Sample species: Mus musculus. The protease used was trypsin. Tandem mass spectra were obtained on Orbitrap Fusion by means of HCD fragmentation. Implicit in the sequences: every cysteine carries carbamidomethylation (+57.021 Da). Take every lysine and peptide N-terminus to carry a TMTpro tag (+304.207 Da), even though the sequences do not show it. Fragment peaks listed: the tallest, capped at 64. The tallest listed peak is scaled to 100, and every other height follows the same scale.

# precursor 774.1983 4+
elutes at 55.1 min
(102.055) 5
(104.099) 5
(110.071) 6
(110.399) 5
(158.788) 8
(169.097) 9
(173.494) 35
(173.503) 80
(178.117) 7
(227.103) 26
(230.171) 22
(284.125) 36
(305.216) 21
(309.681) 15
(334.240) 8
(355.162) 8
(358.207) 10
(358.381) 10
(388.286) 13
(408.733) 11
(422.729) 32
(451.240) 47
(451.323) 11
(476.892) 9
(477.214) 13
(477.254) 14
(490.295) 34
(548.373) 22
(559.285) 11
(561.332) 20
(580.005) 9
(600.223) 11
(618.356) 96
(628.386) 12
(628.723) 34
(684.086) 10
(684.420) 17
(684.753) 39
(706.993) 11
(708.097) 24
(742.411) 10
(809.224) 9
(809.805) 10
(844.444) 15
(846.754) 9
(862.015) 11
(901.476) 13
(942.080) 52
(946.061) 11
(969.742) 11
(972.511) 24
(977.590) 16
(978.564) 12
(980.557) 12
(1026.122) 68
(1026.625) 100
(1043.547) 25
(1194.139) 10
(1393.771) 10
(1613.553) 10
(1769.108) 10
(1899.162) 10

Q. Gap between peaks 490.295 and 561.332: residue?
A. The difference is 71.037, which corresponds to alanine (A), residue mass 71.037.

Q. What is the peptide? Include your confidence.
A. GQAGPEGAAPAPEEDKKPK
Confidence: 99%
Not ruled out: -

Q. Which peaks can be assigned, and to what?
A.
m/z 102.055: imm. E
m/z 284.125: internal GPE
m/z 305.216: tag ion
m/z 334.240: a1
m/z 355.162: internal AGPE
m/z 451.323: y1
m/z 490.295: b2
m/z 548.373: y2
m/z 561.332: b3
m/z 618.356: b4
m/z 628.386: y8³⁺
m/z 684.420: y10³⁺
m/z 684.753: y10³⁺+i
m/z 706.993: y4²⁺
m/z 708.097: y11³⁺
m/z 844.444: b6
m/z 901.476: b7
m/z 942.080: y8²⁺
m/z 972.511: b8
m/z 977.590: y9²⁺
m/z 1026.122: y10²⁺
m/z 1026.625: y10²⁺+i
m/z 1043.547: b9

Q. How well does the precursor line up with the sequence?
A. Using the theoretical m/z of 774.1976, one obtains an error of +0.9 ppm.

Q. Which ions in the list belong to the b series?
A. b2, b3, b4, b6, b7, b8 and b9.